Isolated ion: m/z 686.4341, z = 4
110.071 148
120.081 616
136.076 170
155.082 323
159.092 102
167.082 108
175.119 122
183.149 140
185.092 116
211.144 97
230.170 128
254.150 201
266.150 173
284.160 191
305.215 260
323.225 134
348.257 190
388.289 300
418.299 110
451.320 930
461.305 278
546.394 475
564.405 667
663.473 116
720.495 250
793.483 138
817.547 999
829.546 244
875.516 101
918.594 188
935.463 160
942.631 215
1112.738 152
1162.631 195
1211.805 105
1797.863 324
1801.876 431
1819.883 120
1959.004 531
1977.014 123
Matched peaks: y(1) 451.320; y(2) 564.405; y(3) 663.473; y(4) 720.495; y(5) 817.547; y(6) 918.594; b(2) 546.394; b(5) 829.546; b(6) 942.631; b(8) 1112.738; b(9) 1211.805; GP internal 155.082; PS-H2O internal 167.082; PL-CO internal 183.149; PS internal 185.092; PL internal 211.144; PGV internal 254.150; PSV-H2O internal 266.150; PSV internal 284.160; imm. F 120.081; whole tag 305.215
ID: LK[TMTpro]PSVIIGVAGAGPLFTPGVIK[TMTpro] (very high, 99%)
Modifications: a TMTpro tag on K2 and a TMTpro tag on K22 | Mass error: +0.2 ppm | Matched intensity: 63% | Bond coverage: 11 of 21 | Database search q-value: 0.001 | From protein: Malic enzyme (Me2, A0A0G2K502) | Protein's organism: Rattus norvegicus

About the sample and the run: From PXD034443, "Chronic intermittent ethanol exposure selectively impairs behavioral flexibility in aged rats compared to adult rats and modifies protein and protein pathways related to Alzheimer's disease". Sample from Rattus norvegicus. The sample: material: hippocampus; time: young adult (8 weeks old at start); tmt mix: ethanol gavage and water gavage rats; fraction: 4. The digesting enzyme was trypsin. The spectra were recorded on Q Exactive HF.